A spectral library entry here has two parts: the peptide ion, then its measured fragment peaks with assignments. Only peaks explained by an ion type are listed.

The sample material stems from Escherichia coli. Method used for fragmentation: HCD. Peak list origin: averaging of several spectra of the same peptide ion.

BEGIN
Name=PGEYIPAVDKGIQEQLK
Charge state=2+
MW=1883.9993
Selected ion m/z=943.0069
Mass	Rel. Int.	ion
136.076	10.4	Y immonium
147.113	4.9	y_1
155.081	9.5	b_2
187.071	3.9	internal-GE
256.130	4.9	a_3
284.124	48.9	b_3
293.113	5.2	internal-EY
350.135	7.7	internal-GEY
419.193	26.2	a_4
447.187	97.1	b_4
532.276	39.0	a_5
542.264	4.9	b_5-18
560.271	38.6	b_5
628.330	4.1	y_5-17
645.360	5.5	y_5
663.376	13.7	y_12^2
815.464	9.6	y_7
934.498	3.7	prec-17^2
1058.586	9.1	y_9
1157.655	3.8	y_10
1228.696	3.9	y_11
1307.735	4.3	y_12-18
1308.725	5.0	y_12-17
1325.743	100.0	y_12
1438.824	4.9	y_13
END
Probability: 99%

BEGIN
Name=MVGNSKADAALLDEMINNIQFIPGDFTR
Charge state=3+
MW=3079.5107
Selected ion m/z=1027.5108
Mass	Rel. Int.	ion
229.090	3.1	internal-NN
231.113	3.4	b_2
245.076	3.6	internal-DE
276.172	2.6	y_2
320.123	3.8	internal-GDF
376.117	2.5	internal-DEM
423.236	14.6	y_3
529.765	4.2	b_11^2
586.301	3.0	b_12^2
595.279	3.3	y_5
600.276	2.6	b_6-17
617.298	3.2	b_6
643.819	7.6	b_13^2
675.305	5.9	y_6-17
688.338	2.8	b_7
692.336	100.0	y_6
699.321	2.6	b_14-18^2
708.348	6.9	b_14^2
708.840	4.8	b_14^2 13C
803.376	3.0	b_8
805.418	16.6	y_7
874.404	4.7	b_9
927.440	4.3	b_10-18
944.448	4.0	b_18^2
945.442	11.5	b_10
952.489	20.8	y_8
953.478	10.4	y_8 13C
1058.522	12.3	b_11
1063.519	8.7	y_9-17
1080.551	26.9	y_9
1171.608	6.5	b_12
1193.624	9.3	y_10
1194.611	5.3	y_10 13C
1286.615	5.1	b_13
1307.656	5.7	y_11
1404.668	4.1	y_12-17
1415.683	5.3	b_14
1416.656	3.8	y_26-18^2
1421.731	12.0	y_12
1534.758	3.9	y_13
1546.693	4.8	b_15
END
Probability: 99%